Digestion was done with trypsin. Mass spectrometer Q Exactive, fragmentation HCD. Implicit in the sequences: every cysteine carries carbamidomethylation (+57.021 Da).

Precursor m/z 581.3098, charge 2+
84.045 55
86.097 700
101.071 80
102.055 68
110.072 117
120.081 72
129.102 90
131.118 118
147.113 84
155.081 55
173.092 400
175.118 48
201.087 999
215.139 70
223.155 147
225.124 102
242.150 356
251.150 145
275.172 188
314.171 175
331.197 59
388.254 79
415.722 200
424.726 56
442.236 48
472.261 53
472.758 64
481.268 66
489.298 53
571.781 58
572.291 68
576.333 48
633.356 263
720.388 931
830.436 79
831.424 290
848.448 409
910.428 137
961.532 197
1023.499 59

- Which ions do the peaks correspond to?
  147.113	y1
275.172	y3
388.254	y4
489.298	y5
576.333	y6
633.356	y7
720.388	y8
848.448	y9
424.726	y9++
961.532	y10
481.268	y10++
201.087	b2
314.171	b3
442.236	b4
129.102	y1-H2O
830.436	y9-H2O
831.424	y9-NH3
415.722	y9-H2O++
472.261	y10-H2O++
472.758	y10-NH3++
173.092	a2
215.139	internal-TL
242.150	internal-IQ
84.045	E-H2O immonium
86.097	L/I immonium
101.071	Q immonium
102.055	E immonium

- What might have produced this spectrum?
  AEIQSGSTLGAK (very strong)

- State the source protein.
  Adenylate kinase (Ak2, A0A9P0CNT8), residues 58 to 69.